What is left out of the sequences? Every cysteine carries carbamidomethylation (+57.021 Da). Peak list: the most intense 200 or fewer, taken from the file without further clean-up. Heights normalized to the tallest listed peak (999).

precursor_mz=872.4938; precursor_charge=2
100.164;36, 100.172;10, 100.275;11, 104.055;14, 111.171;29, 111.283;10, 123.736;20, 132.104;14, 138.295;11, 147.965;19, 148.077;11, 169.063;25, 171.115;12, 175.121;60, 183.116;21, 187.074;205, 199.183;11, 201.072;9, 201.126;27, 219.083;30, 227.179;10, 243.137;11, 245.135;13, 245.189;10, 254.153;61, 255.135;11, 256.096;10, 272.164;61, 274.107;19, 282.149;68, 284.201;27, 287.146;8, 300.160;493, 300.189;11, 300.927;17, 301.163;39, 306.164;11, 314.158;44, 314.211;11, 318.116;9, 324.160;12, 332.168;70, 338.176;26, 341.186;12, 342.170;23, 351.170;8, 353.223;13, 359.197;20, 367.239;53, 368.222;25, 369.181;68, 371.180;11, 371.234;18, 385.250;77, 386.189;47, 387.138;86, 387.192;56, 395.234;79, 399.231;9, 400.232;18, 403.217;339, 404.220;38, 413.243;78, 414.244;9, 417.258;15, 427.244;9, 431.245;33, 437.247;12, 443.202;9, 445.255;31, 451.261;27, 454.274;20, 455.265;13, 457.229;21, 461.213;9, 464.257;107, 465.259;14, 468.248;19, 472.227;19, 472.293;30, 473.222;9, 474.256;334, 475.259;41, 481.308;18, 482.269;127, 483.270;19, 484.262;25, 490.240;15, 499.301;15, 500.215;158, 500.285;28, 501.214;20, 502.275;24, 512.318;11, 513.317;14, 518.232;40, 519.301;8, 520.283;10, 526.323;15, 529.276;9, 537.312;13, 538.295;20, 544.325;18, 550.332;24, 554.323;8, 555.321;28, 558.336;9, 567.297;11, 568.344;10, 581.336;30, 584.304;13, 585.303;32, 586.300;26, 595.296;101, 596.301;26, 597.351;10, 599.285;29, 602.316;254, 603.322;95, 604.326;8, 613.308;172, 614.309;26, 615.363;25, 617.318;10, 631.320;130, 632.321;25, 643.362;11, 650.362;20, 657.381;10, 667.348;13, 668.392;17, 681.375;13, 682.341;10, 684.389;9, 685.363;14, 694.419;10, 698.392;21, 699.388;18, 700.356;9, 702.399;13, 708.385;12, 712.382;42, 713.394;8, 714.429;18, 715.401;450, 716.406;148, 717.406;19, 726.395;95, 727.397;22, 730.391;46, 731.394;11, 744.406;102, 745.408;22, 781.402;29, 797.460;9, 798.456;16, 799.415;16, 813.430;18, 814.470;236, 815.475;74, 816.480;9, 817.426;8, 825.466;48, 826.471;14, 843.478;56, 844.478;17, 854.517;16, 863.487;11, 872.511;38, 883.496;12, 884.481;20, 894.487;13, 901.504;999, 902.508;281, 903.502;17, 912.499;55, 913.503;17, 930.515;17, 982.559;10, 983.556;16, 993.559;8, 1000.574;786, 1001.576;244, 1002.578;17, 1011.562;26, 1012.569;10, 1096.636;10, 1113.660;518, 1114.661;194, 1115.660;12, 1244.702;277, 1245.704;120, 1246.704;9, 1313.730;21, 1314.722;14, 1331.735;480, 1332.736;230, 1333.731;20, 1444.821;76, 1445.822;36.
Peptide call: EGLLSMLVSVLQAPMR
Reliability: confident
Alternative assignments: n/a
Mods: none | Monoisotopic mass: 1742.9423 Da | Precursor error: +17.6 ppm | Order taken from the database: E1-G2
Peak annotations: 104.055 immonium M; 169.063 b_2-18; 171.115 int(GL); 175.121 y_1; 183.116 int(LS-18); 187.074 b_2; 199.183 int(LL-28); 201.072 int(SM-18); 201.126 int(LS); 219.083 int(SM); 227.179 int(LL); 245.135 int(ML); 272.164 a_3; 282.149 b_3-18; 284.201 int(GLL); 300.160 b_3; 301.163 b_3 13C; 306.164 y_2; 314.158 int(LSM-18); 314.211 int(LLS); 332.168 int(LSM); 371.234 int(GLLS); 385.250 a_4; 386.189 y_3-17; 395.234 b_4-18; 403.217 y_3; 404.220 y_3 13C; 413.243 b_4; 414.244 b_4 13C; 445.255 int(LLSM); 451.261 y_8^2; 457.229 y_4-17; 474.256 y_4; 475.259 y_4 13C; 482.269 b_5-18; 483.270 b_5-18 13C; 602.316 y_5; 603.322 a_6; 604.326 a_6 13C; 613.308 b_6-18; 614.309 b_6-18 13C; 631.320 b_6; 632.321 b_6 13C; 715.401 y_6; 716.406 a_7; 717.406 a_7 13C; 726.395 b_7-18; 727.397 b_7-18 13C; 744.406 b_7; 745.408 b_7 13C; 814.470 y_7; 815.475 a_8; 816.480 a_8 13C; 825.466 b_8-18; 826.471 b_8-18 13C; 843.478 b_8; 844.478 b_8 13C; 863.487 precursor-18^2; 883.496 y_8-18; 884.481 y_8-17; 901.504 y_8; 902.508 a_9; 912.499 b_9-18; 913.503 b_9-18 13C; 930.515 b_9; 982.559 y_9-18; 983.556 y_9-17; 1000.574 y_9; 1001.576 y_9 13C; 1002.578 y_9 13C2; 1011.562 b_10-18; 1012.569 b_10-18 13C; 1096.636 y_10-17; 1113.660 y_10; 1114.661 y_10 13C; 1115.660 y_10 13C2; 1244.702 y_11; 1245.704 y_11 13C; 1246.704 y_11 13C2; 1313.730 y_12-18; 1331.735 y_12; 1332.736 y_12 13C; 1333.731 y_12 13C2; 1444.821 y_13; 1445.822 y_13 13C

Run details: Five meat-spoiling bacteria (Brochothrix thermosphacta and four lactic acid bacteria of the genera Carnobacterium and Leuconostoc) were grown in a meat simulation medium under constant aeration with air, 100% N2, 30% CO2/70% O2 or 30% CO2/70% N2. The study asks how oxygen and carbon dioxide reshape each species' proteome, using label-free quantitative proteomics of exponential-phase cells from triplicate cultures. Experimental condition: material: bacterial cells; medium: meat simulation medium; time: exponential growth phase. Proteins were proteolysed with trypsin. MS2 spectra: HCD, acquired on Q Exactive HF-X.